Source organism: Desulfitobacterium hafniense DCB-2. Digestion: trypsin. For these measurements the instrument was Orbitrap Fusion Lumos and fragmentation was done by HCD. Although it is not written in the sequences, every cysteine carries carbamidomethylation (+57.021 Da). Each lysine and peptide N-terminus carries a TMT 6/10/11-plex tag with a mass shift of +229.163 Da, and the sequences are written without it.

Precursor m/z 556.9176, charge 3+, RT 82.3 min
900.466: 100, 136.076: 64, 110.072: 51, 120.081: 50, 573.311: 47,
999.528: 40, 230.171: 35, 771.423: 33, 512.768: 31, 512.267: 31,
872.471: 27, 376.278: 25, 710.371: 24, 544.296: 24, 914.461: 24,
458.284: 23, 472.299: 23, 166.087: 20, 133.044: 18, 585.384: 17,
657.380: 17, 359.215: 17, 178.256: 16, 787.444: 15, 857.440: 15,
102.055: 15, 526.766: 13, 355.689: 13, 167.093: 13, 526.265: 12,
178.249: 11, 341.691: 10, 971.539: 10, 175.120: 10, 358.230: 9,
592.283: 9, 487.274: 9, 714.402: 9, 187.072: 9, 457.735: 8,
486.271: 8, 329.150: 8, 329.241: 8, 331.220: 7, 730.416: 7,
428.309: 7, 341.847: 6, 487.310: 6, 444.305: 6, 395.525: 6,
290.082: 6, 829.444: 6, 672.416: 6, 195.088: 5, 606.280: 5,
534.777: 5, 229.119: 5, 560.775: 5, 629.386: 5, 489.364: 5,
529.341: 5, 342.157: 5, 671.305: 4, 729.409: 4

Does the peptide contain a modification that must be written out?
Modifications to report: none.

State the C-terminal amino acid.
Phenylalanine, i.e. F.

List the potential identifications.
IDDHFGHCEYF [99%]

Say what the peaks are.
- immonium E, 102.055
- immonium H, 110.072
- immonium F, 120.081
- immonium C(cam), 133.044
- immonium Y, 136.076
- y1+, 166.087
- whole tag, 230.171
- y2+, 329.150
- int(HFG), 342.157
- b4++, 355.689
- b6++, 457.735
- b2+, 458.284
- b7++, 526.265
- b7++ iso1, 526.766
- b3+, 573.311
- b8++, 606.280
- b4+, 710.371
- a5+, 829.444
- b5+, 857.440
- b6+, 914.461

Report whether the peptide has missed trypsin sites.
The peptide contains none.

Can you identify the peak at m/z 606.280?
The peak at m/z 606.280 comes from b8++, that is, the first 8 residues (IDDHFGHC), charge 2+.

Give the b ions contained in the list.
b2, b3, b4, b5, b6, b7 and b8.

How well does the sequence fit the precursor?
The computed m/z is 556.9153; the error is therefore +4.1 ppm.